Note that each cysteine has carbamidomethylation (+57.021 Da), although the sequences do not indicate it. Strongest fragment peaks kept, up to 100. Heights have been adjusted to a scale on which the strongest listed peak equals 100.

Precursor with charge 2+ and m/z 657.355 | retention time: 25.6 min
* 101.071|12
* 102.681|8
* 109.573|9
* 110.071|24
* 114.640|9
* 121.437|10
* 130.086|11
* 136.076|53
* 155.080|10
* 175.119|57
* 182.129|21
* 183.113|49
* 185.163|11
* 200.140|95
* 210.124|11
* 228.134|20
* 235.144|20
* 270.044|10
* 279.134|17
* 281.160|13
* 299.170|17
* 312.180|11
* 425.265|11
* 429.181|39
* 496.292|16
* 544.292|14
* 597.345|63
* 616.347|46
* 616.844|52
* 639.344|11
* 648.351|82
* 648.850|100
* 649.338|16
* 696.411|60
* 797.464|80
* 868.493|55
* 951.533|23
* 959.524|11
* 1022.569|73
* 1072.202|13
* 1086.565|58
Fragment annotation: [(175.119, "y1"), (312.180, "y2"), (425.265, "y3"), (496.292, "y4"), (597.345, "y5"), (696.411, "y6"), (797.464, "y7"), (868.493, "y8"), (1086.565, "y10"), (228.134, "b2"), (299.170, "b3"), (951.533, "y9-CH4SO"), (1022.569, "y10-CH4SO"), (210.124, "b2-H2O"), (281.160, "b3-H2O"), (429.181, "b4-NH3"), (101.071, "a1"), (200.140, "a2"), (648.351, "precursor-H2O²⁺"), (648.850, "precursor-NH3²⁺"), (110.071, "H immonium")]
Peptide call: QVAM[Oxidation]ATVTALHR
Est. probability: 99%
Modifications: oxidation on M4
Monoisotopic mass: 1312.6922 Da
Share of listed intensity explained: 69%
Backbone bonds with an ion: 10 of 11
From protein: Fructose-bisphosphate aldolase B (ALDOB, P05062)
Precursor neutral mass: 1312.695 Da

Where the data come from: The analysed material came from Homo sapiens. The sample: method: Q Exactive, LC-MS/MS. These are HCD spectra.